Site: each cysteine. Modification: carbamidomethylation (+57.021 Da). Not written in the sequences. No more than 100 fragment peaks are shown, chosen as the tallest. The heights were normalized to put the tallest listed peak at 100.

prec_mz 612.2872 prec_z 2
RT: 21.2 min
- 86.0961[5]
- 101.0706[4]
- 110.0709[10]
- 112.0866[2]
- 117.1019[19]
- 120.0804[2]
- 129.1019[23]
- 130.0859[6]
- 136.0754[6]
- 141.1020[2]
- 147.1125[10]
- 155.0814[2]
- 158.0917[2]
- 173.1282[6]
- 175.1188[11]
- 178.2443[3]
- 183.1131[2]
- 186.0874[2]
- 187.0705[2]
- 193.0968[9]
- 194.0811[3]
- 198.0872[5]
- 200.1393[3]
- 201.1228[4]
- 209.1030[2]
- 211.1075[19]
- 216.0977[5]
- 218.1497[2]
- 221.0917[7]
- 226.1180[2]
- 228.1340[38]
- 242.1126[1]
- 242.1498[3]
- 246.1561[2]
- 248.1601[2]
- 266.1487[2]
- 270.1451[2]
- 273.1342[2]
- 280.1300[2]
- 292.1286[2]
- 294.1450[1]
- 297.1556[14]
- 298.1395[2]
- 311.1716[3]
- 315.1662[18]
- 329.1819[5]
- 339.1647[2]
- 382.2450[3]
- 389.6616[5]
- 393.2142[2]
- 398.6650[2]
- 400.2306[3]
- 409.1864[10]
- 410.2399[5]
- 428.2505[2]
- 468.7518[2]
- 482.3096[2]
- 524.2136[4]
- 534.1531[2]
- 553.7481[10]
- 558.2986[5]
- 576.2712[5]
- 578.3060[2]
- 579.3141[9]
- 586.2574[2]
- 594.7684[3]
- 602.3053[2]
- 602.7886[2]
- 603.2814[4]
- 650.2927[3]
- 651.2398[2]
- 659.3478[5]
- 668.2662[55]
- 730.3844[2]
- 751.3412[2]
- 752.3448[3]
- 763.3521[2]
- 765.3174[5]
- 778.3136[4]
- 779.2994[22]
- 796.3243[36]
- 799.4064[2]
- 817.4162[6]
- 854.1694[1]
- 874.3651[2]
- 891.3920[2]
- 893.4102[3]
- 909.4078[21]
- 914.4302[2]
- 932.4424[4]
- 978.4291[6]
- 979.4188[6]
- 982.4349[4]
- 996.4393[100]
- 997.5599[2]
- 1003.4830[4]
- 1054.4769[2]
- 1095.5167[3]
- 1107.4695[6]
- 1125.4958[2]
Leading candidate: VQSLQGSDM[Dioxidation]AR
Posterior probability: 0.85
Molecular formula: C47H82N16O20S; Calculated monoisotopic mass: 1222.5612 Da; Mass error: -1.1 ppm; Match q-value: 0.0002; Neutral mass: 1222.560 Da
Fragment matches:
86.10: imm(L/I)
101.07: imm(Q)
112.09: imm(R-NH3)
158.09: y1-NH3
173.13: internal SL-CO
175.12: y1
183.11: internal SL-H2O
186.09: internal QG
198.09: internal QS-H2O
200.14: a2
201.12: internal SL
211.11: b2-NH3
216.10: internal QS
228.13: b2
242.15: internal LQ
246.16: y2
297.16: b3-H2O
298.14: b3-NH3
311.17: internal QSL-H2O
315.17: b3
329.18: internal QSL
389.66: y7-H2O(2+)
398.67: y7(2+)
409.19: y3
410.24: b4-H2O
428.25: b4
524.21: y4
553.75: y10-H2O(2+)
603.28: precursor-H2O(2+)
651.24: y6-NH3
668.27: y6
778.31: y7-H2O
779.30: y7-NH3
796.32: y7
891.39: y8-H2O
909.41: y8
979.42: y9-NH3
996.44: y9
1107.47: y10-NH3

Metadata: The sample was sourced from Prevotella intermedia ATCC 25611 = DSM 20706. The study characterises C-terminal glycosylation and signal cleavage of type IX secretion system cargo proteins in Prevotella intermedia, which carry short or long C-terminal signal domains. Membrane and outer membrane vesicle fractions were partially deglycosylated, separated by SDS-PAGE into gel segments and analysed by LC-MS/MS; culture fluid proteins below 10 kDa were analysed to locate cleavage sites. Recorded for this sample: strain: ATCC 25611; medium: brain-heart infusion and tryptic soy broth with hemin, vitamin K and cysteine; time: 24 h growth. Protease used: trypsin. Run on Orbitrap Fusion Lumos.